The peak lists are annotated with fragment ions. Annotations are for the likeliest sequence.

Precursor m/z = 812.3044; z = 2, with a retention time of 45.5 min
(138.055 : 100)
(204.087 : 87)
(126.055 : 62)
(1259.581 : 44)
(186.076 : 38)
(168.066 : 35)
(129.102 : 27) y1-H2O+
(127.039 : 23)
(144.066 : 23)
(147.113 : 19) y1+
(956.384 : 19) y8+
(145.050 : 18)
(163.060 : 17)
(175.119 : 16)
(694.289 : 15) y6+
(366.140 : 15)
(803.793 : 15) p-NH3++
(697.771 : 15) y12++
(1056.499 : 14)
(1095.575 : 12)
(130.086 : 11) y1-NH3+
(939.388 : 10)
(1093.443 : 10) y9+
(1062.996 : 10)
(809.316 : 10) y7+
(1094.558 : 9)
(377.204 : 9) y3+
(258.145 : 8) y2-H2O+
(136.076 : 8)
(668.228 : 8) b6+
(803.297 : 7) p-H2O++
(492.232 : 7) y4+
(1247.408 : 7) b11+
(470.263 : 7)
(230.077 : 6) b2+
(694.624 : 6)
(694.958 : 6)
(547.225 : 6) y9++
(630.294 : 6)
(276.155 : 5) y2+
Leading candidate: NDGDEHFDSDDTEK (very strong)
Mods: none | Explained intensity: 26% | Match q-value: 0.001 | Specificity: one end was not made by the enzyme | Order not shown by the fragments: N1-D2, G3-E5, S9-D10

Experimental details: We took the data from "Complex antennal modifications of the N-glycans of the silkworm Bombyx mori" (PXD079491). In terms of species, the sample is from Bombyx mori. Sample details: extract: HILIC glycopeptide enrichment, trypsin in-solution digest. Protein cleavage by trypsin. Instrument: Q Exactive HF, HCD.